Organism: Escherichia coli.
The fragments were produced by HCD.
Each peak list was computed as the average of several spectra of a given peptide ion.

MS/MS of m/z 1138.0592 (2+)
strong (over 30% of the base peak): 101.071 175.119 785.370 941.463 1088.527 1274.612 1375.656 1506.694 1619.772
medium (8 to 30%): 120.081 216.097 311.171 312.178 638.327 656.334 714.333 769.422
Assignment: LSQAGAQLMTWFGVAC[+57.0215]ELHR
ID confidence: 99%
Chemical formula: C100H155N29O28S2 | Theoretical neutral mass: 2274.1038 Da | Explained intensity: 100% | Cleavages seen: 10 of 19 | Species: Escherichia coli | Residues the ladder does not order: L1-Q7, G13-V14, C16-L18
Peaks accounted for: 101.071 is imm Q, 120.081 is imm F, 175.119 is y1, 216.097 is int SQ, 311.171 is b3-H2O, 312.178 is y2, 638.327 is b7-H2O, 656.334 is b7, 714.333 is y5, 769.422 is b8, 785.370 is y6, 941.463 is y8, 1088.527 is y9, 1274.612 is y10, 1375.656 is y11, 1506.694 is y12, 1619.772 is y13